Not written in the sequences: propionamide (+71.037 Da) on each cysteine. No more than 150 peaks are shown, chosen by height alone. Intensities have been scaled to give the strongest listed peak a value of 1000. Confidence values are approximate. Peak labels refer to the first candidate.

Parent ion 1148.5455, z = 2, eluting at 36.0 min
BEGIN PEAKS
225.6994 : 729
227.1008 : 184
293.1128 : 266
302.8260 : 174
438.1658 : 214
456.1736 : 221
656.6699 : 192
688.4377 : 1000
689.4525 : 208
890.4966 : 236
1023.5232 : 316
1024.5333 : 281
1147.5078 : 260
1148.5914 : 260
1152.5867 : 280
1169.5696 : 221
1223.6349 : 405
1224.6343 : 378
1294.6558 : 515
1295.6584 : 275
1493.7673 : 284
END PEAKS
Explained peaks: 688.4377 y6+, 890.4966 y8+, 1152.5867 y10+, 1223.6349 y11+, 1294.6558 y12+, 1493.7673 y14+, 293.1128 b2+, 456.1736 b3+, 438.1658 b3-H2O+, 1224.6343 y11+ 13C, 1295.6584 y12+ 13C
Rank 1: EYYFAEAQAADFSDPAFILK
Match probability: 90%
PTMs: none | Elemental formula: C109H150N22O33 | Theoretical neutral mass: 2295.0736 Da | Explained intensity: 59% | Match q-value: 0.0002

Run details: Protease for the digest: trypsin. Mass spectrometer Orbitrap Exploris 240, fragmentation HCD.